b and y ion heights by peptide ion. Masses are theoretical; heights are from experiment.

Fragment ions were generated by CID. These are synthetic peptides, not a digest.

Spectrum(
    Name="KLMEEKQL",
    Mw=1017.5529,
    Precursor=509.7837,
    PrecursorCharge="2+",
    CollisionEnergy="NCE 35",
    Mz=[242.186,259.153,260.160,373.227,380.207,388.255,389.194,444.236,445.736,502.269,517.298,631.312,646.341,759.407,777.381,887.466,890.465],
    abundance=[68,2,14,6,3,26,7,43,11,33,7,22,17,100,70,3,35],
    annotation=["b2","y4(2+)","y2","b3","b6(2+)","y3","y6(2+)","b7(2+)","y7(2+)","b4","y4","b5","y5","b6","y6","b7","y7"]
)

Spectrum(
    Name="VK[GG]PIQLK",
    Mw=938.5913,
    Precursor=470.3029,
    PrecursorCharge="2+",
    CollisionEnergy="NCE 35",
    Mz=[147.113,260.197,342.214,388.255,420.769,598.392,680.409,793.493],
    abundance=[1,1,23,2,9,100,2,3],
    annotation=["y1","y2","b2","y3","y6(2+)","y5","b5","b6"]
)

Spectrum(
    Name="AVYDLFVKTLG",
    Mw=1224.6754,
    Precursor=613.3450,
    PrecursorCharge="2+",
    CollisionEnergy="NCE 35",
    Mz=[189.123,290.171,418.266,449.203,468.763,517.334,519.287,528.292,562.287,575.829,577.826,664.403,709.356,777.487,808.424,892.514,936.519,1037.567,1055.577],
    abundance=[5,14,61,9,5,48,30,32,86,57,9,64,34,14,70,16,34,100,23],
    annotation=["y2","y3","y4","b4","b8(2+)","y5","b9(2+)","y9(2+)","b5","b10(2+)","y10(2+)","y6","b6","y7","b7","y8","b8","b9","y9"]
)

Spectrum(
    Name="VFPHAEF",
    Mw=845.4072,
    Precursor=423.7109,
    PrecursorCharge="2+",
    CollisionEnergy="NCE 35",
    Mz=[166.086,247.144,341.171,374.177,552.293,600.278,681.336,747.346],
    abundance=[7,34,3,1,1,100,11,3],
    annotation=["y1","b2","b6(2+)","y6(2+)","b5","y5","b6","y6"]
)

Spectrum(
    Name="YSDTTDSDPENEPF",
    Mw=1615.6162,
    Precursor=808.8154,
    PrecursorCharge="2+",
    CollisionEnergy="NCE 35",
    Mz=[263.139,366.130,392.182,467.177,506.225,568.225,635.267,683.252,732.320,770.284,847.347,885.311,934.379,982.364,1049.406,1111.406,1150.453,1225.449,1251.501,1354.492],
    abundance=[47,1,5,3,4,7,4,9,100,26,33,97,6,2,13,12,7,12,3,58],
    annotation=["y2","b3","y3","b4","y4","b5","y5","b6","y6","b7","y7","b8","y8","b9","y9","b10","y10","b11","y11","b12"]
)

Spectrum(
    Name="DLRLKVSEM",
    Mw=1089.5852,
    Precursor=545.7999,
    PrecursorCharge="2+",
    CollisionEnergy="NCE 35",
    Mz=[279.101,297.152,363.237,366.133,385.219,406.753,431.744,465.201,471.274,488.286,498.303,593.296,626.398,706.380,725.467,812.499,941.541],
    abundance=[2,2,1,3,5,2,2,2,10,100,7,2,11,3,14,4,2],
    annotation=["y2","y5(2+)","b6(2+)","y3","b3","b7(2+)","y7(2+)","y4","b8(2+)","y8(2+)","b4","y5","b5","y6","b6","b7","b8"]
)

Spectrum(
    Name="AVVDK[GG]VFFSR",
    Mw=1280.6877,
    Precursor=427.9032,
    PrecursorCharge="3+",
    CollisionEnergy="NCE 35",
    Mz=[171.113,175.119,205.113,262.151,270.181,278.648,314.177,328.182,363.711,385.208,409.219,437.245,449.251,506.764,510.779,556.288,605.833,627.346,655.356,726.414,873.483],
    abundance=[20,1,3,10,5,31,3,3,25,5,48,17,6,22,2,100,3,6,3,14,1],
    annotation=["b2","y1","y3(2+)","y2","b3","y4(2+)","b5(2+)","y5(2+)","b6(2+)","b4","y3","b7(2+)","y6(2+)","y7(2+)","b8(2+)","y4","y9(2+)","b5","y5","b6","b7"]
)

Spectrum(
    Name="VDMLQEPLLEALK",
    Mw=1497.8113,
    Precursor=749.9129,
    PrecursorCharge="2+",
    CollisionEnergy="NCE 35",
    Mz=[260.197,331.234,343.726,346.143,392.252,456.774,459.227,460.277,573.361,577.345,587.286,642.865,686.445,700.379,716.328,783.497,813.381,912.540,926.465,1039.549,1040.599,1153.683,1168.592,1239.629,1284.723,1352.713],
    abundance=[4,9,3,20,2,4,26,21,10,7,31,42,12,11,44,100,3,93,6,16,88,18,10,9,4,13],
    annotation=["y2","y3","y6(2+)","b3","y7(2+)","y8(2+)","b4","y4","y5","y10(2+)","b5","y11(2+)","y6","y12(2+)","b6","y7","b7","y8","b8","b9","y9","y10","b10","b11","y11","b12"]
)

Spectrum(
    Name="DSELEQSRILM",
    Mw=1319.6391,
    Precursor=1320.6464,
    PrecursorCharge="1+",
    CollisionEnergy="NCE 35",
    Mz=[619.360,747.418,876.461,945.427,989.545,1058.511,1118.587,1171.595,1205.620],
    abundance=[2,12,2,11,28,4,2,10,100],
    annotation=["y5","y6","y7","b8","y8","b9","y9","b10","y10"]
)

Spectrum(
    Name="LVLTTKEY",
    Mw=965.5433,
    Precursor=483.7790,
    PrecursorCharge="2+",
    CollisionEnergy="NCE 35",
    Mz=[182.081,213.160,311.124,326.244,377.703,393.242,427.292,439.219,528.339,540.266,641.314,656.434,754.398,785.477,853.467],
    abundance=[8,41,3,9,8,2,6,4,2,9,27,5,100,16,2],
    annotation=["y1","b2","y2","b3","y6(2+)","b7(2+)","b4","y3","b5","y4","y5","b6","y6","b7","y7"]
)